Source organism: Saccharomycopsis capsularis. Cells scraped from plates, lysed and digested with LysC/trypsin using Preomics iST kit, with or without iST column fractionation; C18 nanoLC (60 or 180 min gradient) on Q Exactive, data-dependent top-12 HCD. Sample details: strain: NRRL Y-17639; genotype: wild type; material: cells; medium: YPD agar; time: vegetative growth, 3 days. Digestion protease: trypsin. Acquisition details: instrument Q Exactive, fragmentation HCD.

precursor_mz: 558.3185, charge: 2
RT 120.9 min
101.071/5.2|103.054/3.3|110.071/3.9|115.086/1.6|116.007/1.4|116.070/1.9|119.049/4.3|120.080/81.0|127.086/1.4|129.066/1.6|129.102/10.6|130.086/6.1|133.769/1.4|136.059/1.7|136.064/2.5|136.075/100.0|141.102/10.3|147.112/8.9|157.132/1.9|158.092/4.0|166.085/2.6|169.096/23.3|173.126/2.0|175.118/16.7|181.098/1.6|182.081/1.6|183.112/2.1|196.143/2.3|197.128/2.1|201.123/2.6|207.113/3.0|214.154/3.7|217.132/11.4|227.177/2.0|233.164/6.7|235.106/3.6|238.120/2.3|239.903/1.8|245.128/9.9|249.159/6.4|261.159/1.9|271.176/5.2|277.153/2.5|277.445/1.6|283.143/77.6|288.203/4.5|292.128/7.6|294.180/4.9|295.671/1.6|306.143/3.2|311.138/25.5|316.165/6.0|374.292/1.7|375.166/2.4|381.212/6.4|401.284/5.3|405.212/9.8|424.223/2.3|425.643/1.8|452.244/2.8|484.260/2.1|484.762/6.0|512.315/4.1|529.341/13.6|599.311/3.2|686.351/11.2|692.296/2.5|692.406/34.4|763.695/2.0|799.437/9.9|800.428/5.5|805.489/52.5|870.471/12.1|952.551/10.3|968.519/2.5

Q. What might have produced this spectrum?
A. YFLYQILR, very strong, 99%

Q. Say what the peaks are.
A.
175.118 → y1 +R
288.203 → y2 +L
401.284 → y3 +I
529.341 → y4 +Q
692.406 → y5 +Y
805.489 → y6 +L
952.551 → y7 +F
311.138 → b2 +YF
424.223 → b3 +L
158.092 → y1-17
271.176 → y2-17
512.315 → y4-17
283.143 → a2
227.177 → internal IL
233.164 → internal FL-28
249.159 → internal LY-28
261.159 → internal FL
277.153 → internal LY
292.128 → internal YQ
405.212 → internal LYQ
101.071 → Q immonium
120.080 → F immonium
136.075 → Y immonium

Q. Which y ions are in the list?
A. y1, y2, y3, y4, y5, y6 and y7.

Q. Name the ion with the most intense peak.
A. At m/z 136.075 the ion is Y immonium, which denotes the immonium ion of tyrosine.

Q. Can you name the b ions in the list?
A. b2 and b3.